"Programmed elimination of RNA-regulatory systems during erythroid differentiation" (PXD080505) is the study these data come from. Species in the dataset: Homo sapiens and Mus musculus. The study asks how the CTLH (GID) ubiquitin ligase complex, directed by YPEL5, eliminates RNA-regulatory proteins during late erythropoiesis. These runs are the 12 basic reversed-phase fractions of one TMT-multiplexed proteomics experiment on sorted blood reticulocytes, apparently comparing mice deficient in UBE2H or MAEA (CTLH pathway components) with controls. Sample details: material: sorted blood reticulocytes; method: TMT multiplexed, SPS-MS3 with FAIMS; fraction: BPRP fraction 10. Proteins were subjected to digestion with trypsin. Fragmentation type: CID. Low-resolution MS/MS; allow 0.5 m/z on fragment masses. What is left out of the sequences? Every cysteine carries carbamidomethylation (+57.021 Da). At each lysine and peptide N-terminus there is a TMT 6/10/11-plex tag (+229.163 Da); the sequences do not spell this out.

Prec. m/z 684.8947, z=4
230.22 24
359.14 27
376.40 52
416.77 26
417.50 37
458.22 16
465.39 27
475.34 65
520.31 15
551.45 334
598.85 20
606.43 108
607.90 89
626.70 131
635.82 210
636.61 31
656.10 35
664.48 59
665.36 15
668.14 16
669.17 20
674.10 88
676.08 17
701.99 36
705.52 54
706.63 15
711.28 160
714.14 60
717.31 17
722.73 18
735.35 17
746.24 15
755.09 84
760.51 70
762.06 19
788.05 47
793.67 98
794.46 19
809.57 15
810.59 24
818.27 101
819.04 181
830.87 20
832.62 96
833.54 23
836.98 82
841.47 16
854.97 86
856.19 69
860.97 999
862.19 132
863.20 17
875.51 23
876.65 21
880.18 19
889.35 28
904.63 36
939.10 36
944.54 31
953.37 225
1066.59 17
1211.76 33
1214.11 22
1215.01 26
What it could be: unassigned
Precursor neutral mass: 2735.550 Da